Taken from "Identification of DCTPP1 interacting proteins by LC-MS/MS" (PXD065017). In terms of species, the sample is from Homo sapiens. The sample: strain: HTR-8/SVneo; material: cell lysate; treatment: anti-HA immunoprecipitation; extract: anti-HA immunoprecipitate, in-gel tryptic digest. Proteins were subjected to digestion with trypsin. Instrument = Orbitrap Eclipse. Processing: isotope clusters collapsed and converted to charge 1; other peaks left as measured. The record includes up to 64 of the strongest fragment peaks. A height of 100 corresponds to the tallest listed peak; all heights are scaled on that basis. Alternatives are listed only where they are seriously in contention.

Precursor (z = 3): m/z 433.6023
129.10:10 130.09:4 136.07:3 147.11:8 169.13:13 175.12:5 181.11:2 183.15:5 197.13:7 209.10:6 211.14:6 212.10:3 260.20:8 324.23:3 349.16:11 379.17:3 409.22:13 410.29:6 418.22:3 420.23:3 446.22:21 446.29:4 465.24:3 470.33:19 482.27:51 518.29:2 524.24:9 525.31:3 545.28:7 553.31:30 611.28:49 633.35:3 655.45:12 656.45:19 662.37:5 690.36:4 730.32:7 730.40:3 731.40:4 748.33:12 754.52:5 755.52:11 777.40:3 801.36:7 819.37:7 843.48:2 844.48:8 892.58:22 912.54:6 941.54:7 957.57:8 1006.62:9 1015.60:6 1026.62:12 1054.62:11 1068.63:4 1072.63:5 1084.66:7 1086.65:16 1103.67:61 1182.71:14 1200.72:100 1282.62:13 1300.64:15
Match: VPPNHVGKPLLK
Est. probability: 90%
Molecular formula: C61H103N17O14
Mass error: -1.5 ppm
Matched intensity: 13%
Neutral mass: 1297.785 Da
What each peak is: 129.10 [y_1-H2O], 130.09 [y_1-NH3], 147.11 [y_1], 169.13 [a_2], 197.13 [b_2], 260.20 [y_2], 446.29 [y_8++], 470.33 [y_4], 545.28 [b_5], 655.45 [y_6], 754.52 [y_7]